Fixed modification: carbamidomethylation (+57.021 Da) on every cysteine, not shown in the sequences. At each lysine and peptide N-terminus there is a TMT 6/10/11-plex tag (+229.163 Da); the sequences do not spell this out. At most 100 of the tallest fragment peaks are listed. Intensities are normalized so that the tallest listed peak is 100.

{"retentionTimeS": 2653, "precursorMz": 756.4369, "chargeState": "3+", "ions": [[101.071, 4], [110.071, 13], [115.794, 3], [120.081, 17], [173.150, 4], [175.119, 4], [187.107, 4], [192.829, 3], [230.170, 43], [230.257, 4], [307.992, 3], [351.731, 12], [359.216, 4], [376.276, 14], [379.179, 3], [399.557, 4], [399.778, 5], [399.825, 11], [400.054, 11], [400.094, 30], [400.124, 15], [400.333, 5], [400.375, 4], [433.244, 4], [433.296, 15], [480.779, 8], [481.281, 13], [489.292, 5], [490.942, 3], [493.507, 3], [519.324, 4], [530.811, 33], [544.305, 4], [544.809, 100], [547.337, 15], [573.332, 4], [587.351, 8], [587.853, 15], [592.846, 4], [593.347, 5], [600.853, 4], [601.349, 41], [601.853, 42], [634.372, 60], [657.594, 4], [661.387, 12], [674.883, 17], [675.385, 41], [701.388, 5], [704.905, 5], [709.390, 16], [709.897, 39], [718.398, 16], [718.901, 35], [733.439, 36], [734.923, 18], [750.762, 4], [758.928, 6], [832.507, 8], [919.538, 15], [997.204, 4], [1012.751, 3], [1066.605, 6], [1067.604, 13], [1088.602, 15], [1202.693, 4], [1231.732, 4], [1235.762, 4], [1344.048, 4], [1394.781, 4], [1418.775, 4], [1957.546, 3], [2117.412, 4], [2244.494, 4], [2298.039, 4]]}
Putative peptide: KDNSGQIFSVVSNGK
P(correct): 0.99
Alternatives: -
Modifications: only the fixed ones; Molecular formula: C91[13C]12H170N23[15N]3O30; Calculated monoisotopic mass: 2266.2890 Da; Error: -0.0 ppm; Matched intensity: 54%; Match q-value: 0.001; Measured neutral mass: 2266.289 Da; Order not shown by the fragments: K1-D2, N3-G5
Identified fragments:
- Imm-Q, 101.071
- Imm-F, 120.081
- internal SV, 187.107
- cleaved tag, 230.170
- b2++, 351.731
- y1+, 376.276
- internal FSVV, 433.244
- y2+, 433.296
- b5++, 480.779
- b6++, 544.809
- y3+, 547.337
- b7++, 601.349
- b7++ iso1, 601.853
- y4+, 634.372
- b8++, 674.883
- b9-H2O++, 709.390
- b9++, 718.398
- y5+, 733.439
- p-NH3+++, 750.762
- b10-H2O++, 758.928
- y6+, 832.507
- y7+, 919.538
- y8+, 1066.605
- b6+, 1088.602
- b9-NH3+, 1418.775

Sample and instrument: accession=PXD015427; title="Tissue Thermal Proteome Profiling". The sample under study is from Rattus norvegicus. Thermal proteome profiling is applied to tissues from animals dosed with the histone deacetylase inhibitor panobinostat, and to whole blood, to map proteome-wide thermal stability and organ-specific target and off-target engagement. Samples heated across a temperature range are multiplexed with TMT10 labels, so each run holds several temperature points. Protein digestion was performed with trypsin. Spectra were recorded on Q Exactive using HCD fragmentation.